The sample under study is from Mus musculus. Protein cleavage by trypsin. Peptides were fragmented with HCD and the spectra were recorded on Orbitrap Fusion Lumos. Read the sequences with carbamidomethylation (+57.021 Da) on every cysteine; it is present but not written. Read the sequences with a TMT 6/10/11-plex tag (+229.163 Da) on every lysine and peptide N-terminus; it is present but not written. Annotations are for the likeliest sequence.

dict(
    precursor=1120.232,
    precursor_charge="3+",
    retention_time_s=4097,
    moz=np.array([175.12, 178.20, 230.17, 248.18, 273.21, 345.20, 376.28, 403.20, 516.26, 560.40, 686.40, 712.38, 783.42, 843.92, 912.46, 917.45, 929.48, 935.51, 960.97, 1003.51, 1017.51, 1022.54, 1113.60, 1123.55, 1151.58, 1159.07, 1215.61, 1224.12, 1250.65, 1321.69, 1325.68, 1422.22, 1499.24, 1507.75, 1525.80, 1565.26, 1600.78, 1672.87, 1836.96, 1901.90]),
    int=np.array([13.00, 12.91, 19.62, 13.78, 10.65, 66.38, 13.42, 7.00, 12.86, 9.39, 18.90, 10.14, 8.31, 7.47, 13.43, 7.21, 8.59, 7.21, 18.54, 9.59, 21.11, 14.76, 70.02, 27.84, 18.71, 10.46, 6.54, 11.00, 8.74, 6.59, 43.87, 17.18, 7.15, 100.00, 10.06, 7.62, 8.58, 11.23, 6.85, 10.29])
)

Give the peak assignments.
y1 (175.12), cleaved tag (230.17), b1 (345.20), b3 (516.26), y6 (686.40), b5 (712.38), b6 (783.42), b13(2+) (843.92), b7 (912.46), b14(2+) (917.45), y8 (929.48), b15(2+) (960.97), b16(2+) (1017.51), y10 (1113.60), b18(2+) (1123.55), b19(2+) (1159.07), b20(2+) (1215.61), y21(2+) (1224.12), y12 (1325.68), y25(2+) (1422.22), y27-NH3(2+) (1499.24), y27(2+) (1507.75), y14 (1525.80), y15 (1672.87)

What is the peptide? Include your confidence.
* N(+0.98)GNPVAENFRVEEFSLPDALNEGQVQVR | 0.98

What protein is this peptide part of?
Prostaglandin reductase 2 (Ptgr2, Q8VDQ1), residues 15 to 42.

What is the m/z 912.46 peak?
What appears at m/z 912.46 is b7, namely the first 7 residues (NGNPVAE), charge 1+.

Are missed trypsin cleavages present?
Missed cleavage count: 1; located after R10.